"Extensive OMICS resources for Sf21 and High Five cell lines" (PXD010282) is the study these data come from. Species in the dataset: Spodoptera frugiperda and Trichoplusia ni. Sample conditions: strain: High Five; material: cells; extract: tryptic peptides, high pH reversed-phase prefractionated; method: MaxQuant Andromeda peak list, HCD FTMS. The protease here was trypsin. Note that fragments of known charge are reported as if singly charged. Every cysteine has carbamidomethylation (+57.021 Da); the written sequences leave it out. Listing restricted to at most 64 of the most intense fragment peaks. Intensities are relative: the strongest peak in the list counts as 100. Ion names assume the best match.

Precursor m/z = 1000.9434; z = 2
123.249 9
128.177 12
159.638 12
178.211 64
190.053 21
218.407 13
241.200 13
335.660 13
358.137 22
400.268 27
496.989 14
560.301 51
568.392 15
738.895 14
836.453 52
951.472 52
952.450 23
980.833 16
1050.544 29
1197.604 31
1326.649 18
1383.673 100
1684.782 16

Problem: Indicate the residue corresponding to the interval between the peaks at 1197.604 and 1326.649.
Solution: It works out to 129.045, which fits glutamate (E) (residue mass 129.043).

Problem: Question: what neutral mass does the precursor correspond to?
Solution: 1999.872 Da, where the mass equals 2 times (m/z − 1.00728).

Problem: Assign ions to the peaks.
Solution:
y3+ +PRK 400.268
y4+ +C 560.301
y6+ +LY 836.453
y7+ +D 951.472
y8+ +V 1050.544
y9+ +F 1197.604
y10+ +E 1326.649
y11+ +G 1383.673
b1+ +[+42.0106]-M[+15.9949] 190.053
int QND 358.137

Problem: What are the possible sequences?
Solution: [+42.0106]-M[+15.9949]QNDAGEFVDLYCPRK
Estimated confidence: firm

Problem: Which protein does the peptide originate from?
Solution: Small ribosomal subunit protein eS21 (RpS21, Q962Q8, Spodoptera frugiperda), residues 1 to 16 (shared; other genes: 2).

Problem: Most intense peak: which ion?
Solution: Ion: y11+. m/z: 1383.673. Corresponds to the last 11 residues (GEFVDLYCPRK), charge 1+.

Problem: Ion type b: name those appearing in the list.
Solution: b1.

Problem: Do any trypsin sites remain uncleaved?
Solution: The sequence shows 1: after R15.